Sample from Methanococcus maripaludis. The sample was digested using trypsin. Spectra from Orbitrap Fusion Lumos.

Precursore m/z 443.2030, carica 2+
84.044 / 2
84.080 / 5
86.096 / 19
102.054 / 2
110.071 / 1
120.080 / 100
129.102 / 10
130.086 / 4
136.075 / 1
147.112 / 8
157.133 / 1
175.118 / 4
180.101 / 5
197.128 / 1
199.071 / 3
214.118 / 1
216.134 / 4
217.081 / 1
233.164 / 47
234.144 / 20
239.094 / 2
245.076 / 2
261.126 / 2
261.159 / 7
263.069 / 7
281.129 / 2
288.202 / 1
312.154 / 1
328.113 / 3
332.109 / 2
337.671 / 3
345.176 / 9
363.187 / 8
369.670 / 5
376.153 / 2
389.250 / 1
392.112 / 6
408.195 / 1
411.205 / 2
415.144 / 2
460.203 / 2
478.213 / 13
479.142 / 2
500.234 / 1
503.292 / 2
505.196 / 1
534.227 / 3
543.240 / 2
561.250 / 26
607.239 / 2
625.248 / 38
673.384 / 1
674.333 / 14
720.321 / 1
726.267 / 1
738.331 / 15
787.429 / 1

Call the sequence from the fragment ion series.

Precursor m/z = 443.2030, charge = 2+, neutral mass = 884.391 Da.

y ladder from the C-terminus, baseline water + proton = 19.018:
y1 147.112: +128.094 = K
y2 234.144: +87.032 = S
y3 363.187: +129.043 = E
y4 478.213: +115.026 = D
y5 625.248: +147.035 = M(+15.99)
y6 738.331: +113.083 = L/I
Delta (MH+ - last y): 147.07 = F

With a proton (1.007) as the starting point, the b ladder from the N-terminus reads:
b2 261.159: +260.152 = a gap, perhaps F + L/I
b3 408.195: +147.036 = M(+15.99)

The peptide comes out as FLM[Oxidation]DESK, calculated mass 884.395 Da. Caveat: nothing in these steps tells L from I.

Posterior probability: 99%
Marked peaks:
120.080	imm F
233.164	a2
625.248	y5
561.250	y5-CH4SO
234.144	y2
86.096	imm L/I
738.331	y6
674.333	y6-CH4SO
478.213	y4
129.102	y1-H2O
345.176	y3-H2O
363.187	y3
147.112	y1
261.159	b2
263.069	M[Oxidation]D internal
392.112	M[Oxidation]DE internal
84.080	imm K-NH3
369.670	y6(2+)
130.086	y1-NH3
216.134	y2-H2O
337.671	y6-CH4SO(2+)
199.071	ES-H2O internal
607.239	y5-H2O
479.142	M[Oxidation]DES internal
102.054	imm E
84.044	imm E-H2O
261.126	LM[Oxidation] internal
376.153	LM[Oxidation]D internal
411.205	precursor-CH4SO(2+)
245.076	DE internal
332.109	DES internal
460.203	y4-H2O
408.195	b3
505.196	LM[Oxidation]DE internal
217.081	ES internal
720.321	y6-H2O